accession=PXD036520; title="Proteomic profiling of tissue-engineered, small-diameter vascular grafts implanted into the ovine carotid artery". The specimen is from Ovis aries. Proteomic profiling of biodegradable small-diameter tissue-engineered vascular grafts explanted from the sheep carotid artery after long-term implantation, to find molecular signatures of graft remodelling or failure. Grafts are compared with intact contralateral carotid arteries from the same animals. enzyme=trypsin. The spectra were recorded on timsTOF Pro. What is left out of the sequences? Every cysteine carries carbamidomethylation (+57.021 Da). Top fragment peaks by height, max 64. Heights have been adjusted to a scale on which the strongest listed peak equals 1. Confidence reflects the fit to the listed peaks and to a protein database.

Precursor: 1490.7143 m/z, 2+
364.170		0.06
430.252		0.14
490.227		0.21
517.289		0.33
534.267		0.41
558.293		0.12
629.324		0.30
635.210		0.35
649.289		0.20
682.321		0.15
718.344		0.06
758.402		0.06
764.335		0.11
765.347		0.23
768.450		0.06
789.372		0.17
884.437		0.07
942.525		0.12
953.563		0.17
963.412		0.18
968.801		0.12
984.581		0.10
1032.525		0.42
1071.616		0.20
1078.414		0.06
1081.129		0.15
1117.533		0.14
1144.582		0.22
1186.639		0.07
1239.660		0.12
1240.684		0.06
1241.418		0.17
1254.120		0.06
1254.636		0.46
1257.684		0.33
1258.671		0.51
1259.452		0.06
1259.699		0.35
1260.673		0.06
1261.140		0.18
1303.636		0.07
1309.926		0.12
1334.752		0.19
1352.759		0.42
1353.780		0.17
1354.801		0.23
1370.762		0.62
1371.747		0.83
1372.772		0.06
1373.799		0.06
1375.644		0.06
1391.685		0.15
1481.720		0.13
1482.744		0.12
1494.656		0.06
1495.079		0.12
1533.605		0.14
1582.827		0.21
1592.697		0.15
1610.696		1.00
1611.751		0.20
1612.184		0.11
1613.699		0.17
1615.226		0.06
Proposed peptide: LADSSPFALELLIPDDCFVLDN(+0.98)GLCGK
Confidence in the match: very likely
Other candidates: none close
Mods: deamidation on N22
Calculated mass: 2979.4246 Da
Precursor error: -3.5 ppm
Bonds covered: 11 of 26
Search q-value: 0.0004
Precursor neutral mass: 2979.414 Da
Residues the ladder does not order: L1-S5, P6-F7, L9-L11, P14-D15, D16-L20, G23-L24, C25-K27
Peak identities:
364.170,y3
534.267,y5
558.293,PFALE internal
649.289,y6
718.344,b7
764.335,y7
789.372,b8
884.437,b9-18
1144.582,b11
1239.660,b12-18
1254.120,y22^2+
1257.684,b12
1352.759,b13-18
1370.762,b13
1481.720,prec-18^2+
1582.827,b15
1592.697,y14-18
1610.696,y14